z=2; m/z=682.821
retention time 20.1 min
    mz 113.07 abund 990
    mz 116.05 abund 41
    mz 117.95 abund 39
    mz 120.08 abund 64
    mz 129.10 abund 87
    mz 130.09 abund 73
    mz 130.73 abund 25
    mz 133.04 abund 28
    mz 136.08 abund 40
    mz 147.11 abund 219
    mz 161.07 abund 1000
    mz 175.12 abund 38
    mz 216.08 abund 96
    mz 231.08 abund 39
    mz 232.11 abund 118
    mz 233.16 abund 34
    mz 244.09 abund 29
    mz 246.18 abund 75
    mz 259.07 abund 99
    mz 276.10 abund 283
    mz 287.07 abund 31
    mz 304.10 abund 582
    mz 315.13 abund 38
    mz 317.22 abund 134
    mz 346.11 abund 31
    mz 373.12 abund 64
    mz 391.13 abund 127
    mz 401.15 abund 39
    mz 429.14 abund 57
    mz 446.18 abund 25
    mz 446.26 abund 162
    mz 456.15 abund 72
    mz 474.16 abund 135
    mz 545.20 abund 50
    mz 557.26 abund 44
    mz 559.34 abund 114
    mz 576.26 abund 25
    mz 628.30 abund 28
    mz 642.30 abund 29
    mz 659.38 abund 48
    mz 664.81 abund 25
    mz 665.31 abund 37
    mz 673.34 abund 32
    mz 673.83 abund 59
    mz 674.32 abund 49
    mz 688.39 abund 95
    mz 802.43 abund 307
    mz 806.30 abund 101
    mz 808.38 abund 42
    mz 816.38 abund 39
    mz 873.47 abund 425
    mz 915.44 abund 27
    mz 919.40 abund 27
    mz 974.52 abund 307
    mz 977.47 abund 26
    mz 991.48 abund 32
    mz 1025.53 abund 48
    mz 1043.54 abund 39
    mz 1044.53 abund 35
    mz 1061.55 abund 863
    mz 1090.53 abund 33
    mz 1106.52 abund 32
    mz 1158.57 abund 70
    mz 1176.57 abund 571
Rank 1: (cam)-MDSTANEIEAVK (fairly confident); else M(cam)DSTANEIEAVK (doubtful)
Molecular formula: C55H93N15O23S
Calculated mass: 1363.6289 Da
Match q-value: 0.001
Order not fixed by the main ion series: none
Interpreted peaks, taking the likeliest candidate:
- y1 +K, 147.11
- y2 +V, 246.18
- y3 +A, 317.22
- y4 +E, 446.26
- y5 +I, 559.34
- y6 +E, 688.39
- y7 +N, 802.43
- y8 +A, 873.47
- y9 +T, 974.52
- y10 +S, 1061.55
- y11 +D, 1176.57
- b2 +(cam)-MD, 304.10
- b3 +S, 391.13
- b7, 806.30
- y1-H2O, 129.10
- y1-NH3, 130.09
- y10-H2O, 1043.54
- y10-NH3, 1044.53
- y11-H2O, 1158.57
- b3-H2O, 373.12
- b4-H2O, 474.16
- b5-H2O, 545.20
- a1, 161.07
- a2, 276.10
- internal-NE, 244.09
- internal-ANE, 315.13

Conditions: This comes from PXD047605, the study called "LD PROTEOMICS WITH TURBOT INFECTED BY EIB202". The sample analysed here came from Scophthalmus maximus. Recorded for this sample: material: liver lipid droplets; time: 48 hours post-injection; treatment: PBS injection (control). Peptides were generated by digestion with trypsin. Which instrument and fragmentation? Q Exactive HF and HCD.